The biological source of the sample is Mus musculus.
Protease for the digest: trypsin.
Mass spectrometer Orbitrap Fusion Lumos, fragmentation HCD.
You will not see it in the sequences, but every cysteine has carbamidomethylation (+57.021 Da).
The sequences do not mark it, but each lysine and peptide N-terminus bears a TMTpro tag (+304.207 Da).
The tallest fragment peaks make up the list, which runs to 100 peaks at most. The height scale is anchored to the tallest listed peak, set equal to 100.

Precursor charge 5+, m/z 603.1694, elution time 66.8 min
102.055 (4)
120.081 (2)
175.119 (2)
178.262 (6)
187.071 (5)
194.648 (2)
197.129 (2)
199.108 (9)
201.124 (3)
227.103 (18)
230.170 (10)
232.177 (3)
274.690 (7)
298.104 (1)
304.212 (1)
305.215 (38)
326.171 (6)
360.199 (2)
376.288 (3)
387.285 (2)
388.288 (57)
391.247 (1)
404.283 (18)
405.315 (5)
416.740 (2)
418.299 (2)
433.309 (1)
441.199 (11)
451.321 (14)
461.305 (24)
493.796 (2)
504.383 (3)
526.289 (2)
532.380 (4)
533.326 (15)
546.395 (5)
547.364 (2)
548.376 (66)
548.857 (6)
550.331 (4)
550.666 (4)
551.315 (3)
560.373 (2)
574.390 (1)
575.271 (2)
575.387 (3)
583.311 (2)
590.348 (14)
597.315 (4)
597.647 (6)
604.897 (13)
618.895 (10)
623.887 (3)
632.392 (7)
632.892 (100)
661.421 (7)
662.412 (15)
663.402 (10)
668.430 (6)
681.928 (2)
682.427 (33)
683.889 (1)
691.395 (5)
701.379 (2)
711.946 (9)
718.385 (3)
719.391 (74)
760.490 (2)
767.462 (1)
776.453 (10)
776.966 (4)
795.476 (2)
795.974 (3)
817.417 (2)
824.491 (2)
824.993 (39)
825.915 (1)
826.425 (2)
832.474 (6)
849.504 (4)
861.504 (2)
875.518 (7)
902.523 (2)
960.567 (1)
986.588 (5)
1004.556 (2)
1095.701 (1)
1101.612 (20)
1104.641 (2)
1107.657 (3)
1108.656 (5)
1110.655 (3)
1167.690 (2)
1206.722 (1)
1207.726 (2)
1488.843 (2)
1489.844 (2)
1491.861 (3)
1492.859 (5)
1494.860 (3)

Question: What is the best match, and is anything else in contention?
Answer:
- VEGEIKVPEVDIKDPK | firm, 99%

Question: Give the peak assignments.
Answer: 102.055 = Imm-E; 187.071 = internal-EG; 197.129 = internal-VP; 199.108 = internal-PE-CO; 227.103 = internal-PE; 274.690 = y2²⁺; 305.215 = intact tag; 326.171 = internal-VPE; 376.288 = a1; 404.283 = b1; 433.309 = y1-H2O; 441.199 = internal-PEVD; 451.321 = y1; 504.383 = internal-KV-CO; 532.380 = internal-KV; 533.326 = b2; 546.395 = internal-IK; 548.376 = y2; 550.331 = y9³⁺; 550.666 = y9³⁺+i; 590.348 = b3; 604.897 = y5²⁺; 623.887 = b6-H2O²⁺; 632.892 = b6²⁺; 661.421 = internal-DIK; 662.412 = y6²⁺; 663.402 = y3; 682.427 = b7²⁺; 691.395 = a4; 701.379 = b4-H2O; 711.946 = y7²⁺; 719.391 = b4; 760.490 = internal-VDIK; 767.462 = y8-H2O²⁺; 776.453 = internal-DIKD; 795.476 = b9²⁺; 795.974 = b9²⁺+i; 824.993 = y9²⁺; 832.474 = b5; 902.523 = b11²⁺; 986.588 = internal-PEVDIK; 1095.701 = y4

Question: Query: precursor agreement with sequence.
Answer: The m/z calculates to 603.1685, so the error is +1.5 ppm.

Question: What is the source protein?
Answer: AHNAK nucleoprotein (Ahnak, E9Q616), residues 3552 to 3567.

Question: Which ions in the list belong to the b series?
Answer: b1, b2, b3, b4, b5, b6, b7, b9 and b11.